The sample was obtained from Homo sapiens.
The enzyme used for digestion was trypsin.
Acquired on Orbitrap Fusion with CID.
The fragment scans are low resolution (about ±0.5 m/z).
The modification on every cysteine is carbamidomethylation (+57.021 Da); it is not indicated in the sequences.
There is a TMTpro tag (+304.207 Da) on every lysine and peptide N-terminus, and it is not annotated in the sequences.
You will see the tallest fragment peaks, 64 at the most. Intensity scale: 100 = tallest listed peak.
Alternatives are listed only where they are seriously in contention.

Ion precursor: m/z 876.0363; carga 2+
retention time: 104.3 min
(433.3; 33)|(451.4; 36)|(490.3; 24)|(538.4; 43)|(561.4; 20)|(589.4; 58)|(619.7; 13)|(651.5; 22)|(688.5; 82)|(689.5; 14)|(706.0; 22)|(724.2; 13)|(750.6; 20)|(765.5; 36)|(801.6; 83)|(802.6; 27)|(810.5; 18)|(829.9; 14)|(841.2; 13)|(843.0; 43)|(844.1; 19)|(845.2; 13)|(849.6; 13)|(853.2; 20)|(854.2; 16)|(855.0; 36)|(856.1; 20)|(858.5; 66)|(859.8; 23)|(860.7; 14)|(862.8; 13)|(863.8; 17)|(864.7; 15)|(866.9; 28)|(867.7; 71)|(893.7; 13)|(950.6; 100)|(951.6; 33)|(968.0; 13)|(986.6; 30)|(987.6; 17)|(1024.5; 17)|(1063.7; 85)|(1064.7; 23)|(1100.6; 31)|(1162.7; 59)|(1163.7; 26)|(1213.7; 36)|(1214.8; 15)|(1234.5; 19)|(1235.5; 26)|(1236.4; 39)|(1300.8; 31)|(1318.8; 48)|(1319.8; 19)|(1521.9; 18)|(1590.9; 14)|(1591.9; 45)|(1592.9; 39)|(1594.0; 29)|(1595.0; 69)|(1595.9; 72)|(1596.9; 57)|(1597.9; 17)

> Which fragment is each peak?
433.3 is b1 | 451.4 is y1 | 490.3 is b2 | 538.4 is y2 | 561.4 is a3 | 589.4 is b3 | 651.5 is y3 | 688.5 is b4 | 689.5 is b4 iso1 | 765.5 is y4 | 801.6 is b5 | 802.6 is b5 iso1 | 858.5 is b6 | 866.9 is p-H2O(2+) | 893.7 is y5 | 950.6 is y6 | 951.6 is y6 iso1 | 986.6 is b7 | 987.6 is b7 iso1 | 1063.7 is y7 | 1064.7 is y7 iso1 | 1100.6 is b8 | 1162.7 is y8 | 1163.7 is y8 iso1 | 1213.7 is b9 | 1214.8 is b9 iso1 | 1300.8 is b10 | 1318.8 is y10 | 1319.8 is y10 iso1

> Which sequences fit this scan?
QGVVLGQNLSK
ID confidence: 99%